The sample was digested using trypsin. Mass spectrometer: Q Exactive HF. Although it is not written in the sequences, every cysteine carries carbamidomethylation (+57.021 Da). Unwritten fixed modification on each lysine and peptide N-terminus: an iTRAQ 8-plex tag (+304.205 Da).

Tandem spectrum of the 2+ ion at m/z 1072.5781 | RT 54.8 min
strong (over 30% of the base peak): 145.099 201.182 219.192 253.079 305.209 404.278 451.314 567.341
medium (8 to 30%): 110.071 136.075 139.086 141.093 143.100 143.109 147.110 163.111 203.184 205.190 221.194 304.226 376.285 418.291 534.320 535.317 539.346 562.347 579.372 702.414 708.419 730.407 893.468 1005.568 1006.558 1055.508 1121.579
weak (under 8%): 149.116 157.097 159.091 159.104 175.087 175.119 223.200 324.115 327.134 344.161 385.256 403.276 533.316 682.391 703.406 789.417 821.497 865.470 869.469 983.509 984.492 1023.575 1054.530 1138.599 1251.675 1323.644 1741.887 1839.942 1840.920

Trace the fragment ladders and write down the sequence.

The precursor has m/z 1072.5781 and charge 2+, which gives a neutral mass of 2143.142 Da.

Beginning at water plus a proton (19.018), read the y ions from the C-terminus:
y1 451.314: +432.296 = K(+304.21)
y2 579.372: +128.058 = Q
y3 708.419: +129.047 = E
y4 821.497: +113.078 = L/I
y? 1023.575: +202.078 = a gap consistent with A + M, or D + S, or T + T
y? 1138.599: +115.024 = D
y? 1251.675: +113.076 = L/I
Step from the last y ion to MH+: 892.47 = a gap (residues unknown)

From the N-terminus, the b series, with one proton (1.007) as its origin:
b1 404.278: +403.271 = V with the terminal +304.21
b2 567.341: +163.063 = Y
b3 730.407: +163.066 = Y
b4 893.468: +163.061 = Y
b5 1006.558: +113.090 = L/I
b6 1121.579: +115.021 = D
b? 1323.644: +202.065 = a gap consistent with A + M, or D + S

That gives VYYYLD(202.065 Da)LEQK; these steps do not settle the rest. L = Leu or Ile.

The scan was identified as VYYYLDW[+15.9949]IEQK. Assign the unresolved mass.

W[+15.9949] weighs 202.074, for the gap of 202.065.
Its calculated mass is 2143.145 Da, and the precursor gives 2143.142.

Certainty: 90%
Annotation: b1 = 404.278 | b2 = 567.341 | y1 = 451.314 | tag ion = 305.209 | b3 = 730.407 | b6 = 1121.579 | b4 = 893.468 | a1 = 376.285 | y3 = 708.419 | b5 = 1006.558 | y5-18 = 1005.568 | imm(Y) = 136.075 | y2-17 = 562.347 | y2 = 579.372 | a3 = 702.414 | a2 = 539.346 | b7 = 1323.644 | internal YY = 327.134 | a4 = 865.470 | y5 = 1023.575 | y4 = 821.497 | y6 = 1138.599 | imm(W) = 159.091 | y7 = 1251.675 | y9^2+ = 789.417